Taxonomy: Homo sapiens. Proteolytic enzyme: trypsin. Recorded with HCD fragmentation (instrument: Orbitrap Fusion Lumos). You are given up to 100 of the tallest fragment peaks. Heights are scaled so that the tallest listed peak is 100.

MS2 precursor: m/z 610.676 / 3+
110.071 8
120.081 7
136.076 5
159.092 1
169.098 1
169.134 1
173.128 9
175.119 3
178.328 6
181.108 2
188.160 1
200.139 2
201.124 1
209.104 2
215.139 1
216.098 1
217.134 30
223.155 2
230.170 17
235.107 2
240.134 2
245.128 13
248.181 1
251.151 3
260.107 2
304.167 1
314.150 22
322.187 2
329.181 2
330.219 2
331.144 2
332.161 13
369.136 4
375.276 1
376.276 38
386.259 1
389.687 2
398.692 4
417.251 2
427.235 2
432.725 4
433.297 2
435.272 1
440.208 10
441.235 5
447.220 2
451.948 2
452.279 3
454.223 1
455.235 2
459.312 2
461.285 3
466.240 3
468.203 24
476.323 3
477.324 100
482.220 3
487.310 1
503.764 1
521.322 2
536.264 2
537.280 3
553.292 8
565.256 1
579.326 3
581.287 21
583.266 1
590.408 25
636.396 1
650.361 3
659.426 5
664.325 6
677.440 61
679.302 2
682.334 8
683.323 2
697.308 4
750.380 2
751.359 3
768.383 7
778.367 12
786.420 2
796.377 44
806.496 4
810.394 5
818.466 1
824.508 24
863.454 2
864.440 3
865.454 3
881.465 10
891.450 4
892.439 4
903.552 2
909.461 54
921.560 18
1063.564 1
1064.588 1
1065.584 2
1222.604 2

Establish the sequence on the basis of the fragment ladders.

Converting the precursor at m/z 610.676 (3+) to neutral mass gives 1829.006 Da.

The y ions, taken from the C-terminus, build up from water plus a proton (19.018):
y1 376.276: +357.258 = K(+229.16)
y2 477.324: +101.048 = T
y3 590.408: +113.084 = L/I
y4 677.440: +87.032 = S
y5 824.508: +147.068 = F
y6 921.560: +97.052 = P
The gap from the last y ion to the whole peptide (MH+) is 908.45, which corresponds to a gap of unknown composition

b fragments, read from the N-terminus, starting with one proton (1.007):
b2 260.107: +259.100 = maybe C(+57.02) + V, or M + Q; order not shown
b3 331.144: +71.037 = A
b4 468.203: +137.059 = H
b5 581.287: +113.084 = L/I
b6 682.334: +101.047 = T
b7 796.377: +114.043 = N
b8 909.461: +113.084 = L/I

That gives (259.100 Da)AHLTNLPFSLTK[TMT6plex]; these steps do not settle the rest. L = Leu or Ile.

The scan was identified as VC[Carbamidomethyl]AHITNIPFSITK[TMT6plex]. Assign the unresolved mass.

The gap of 259.100 is VC[Carbamidomethyl], calculated 259.099.
The whole peptide comes to 1829.007 Da, against 1829.006 measured.

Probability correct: 99%
Fragment ions: 110.071 is H immonium | 120.081 is F immonium | 173.128 is internal-SI-28 | 181.108 is internal-AH-28 | 201.124 is internal-SI | 209.104 is internal-AH | 215.139 is internal-IT | 216.098 is internal-TN | 217.134 is internal-PF-28 | 223.155 is internal-HI-28 | 230.170 is tag ion | 235.107 is internal-FS | 245.128 is internal-PF | 251.151 is internal-HI | 260.107 is b_2 | 314.150 is internal-PFS-18 | 322.187 is internal-AHI | 329.181 is internal-ITN | 330.219 is y_4-18^2 | 331.144 is b_3 | 332.161 is internal-PFS | 369.136 is internal-C[Carbamidomethyl]AH | 376.276 is y_1 | 389.687 is b_7-18^2 | 398.692 is b_7^2 | 440.208 is a_4 | 452.279 is y_6-18^2 | 455.235 is b_8^2 | 459.312 is y_2-18 | 461.285 is y_6^2 | 466.240 is internal-HITN | 468.203 is b_4 | 477.324 is y_2 | 482.220 is internal-C[Carbamidomethyl]AHI | 503.764 is b_9^2 | 553.292 is a_5 | 581.287 is b_5 | 590.408 is y_3 | 659.426 is y_4-18 | 664.325 is b_6-18 | 677.440 is y_4 | 682.334 is b_6 | 768.383 is a_7 | 778.367 is b_7-18 | 796.377 is b_7 | 806.496 is y_5-18 | 824.508 is y_5 | 881.465 is a_8 | 891.450 is b_8-18 | 892.439 is b_8-17 | 903.552 is y_6-18 | 909.461 is b_8 | 921.560 is y_6 | 1222.604 is b_11-18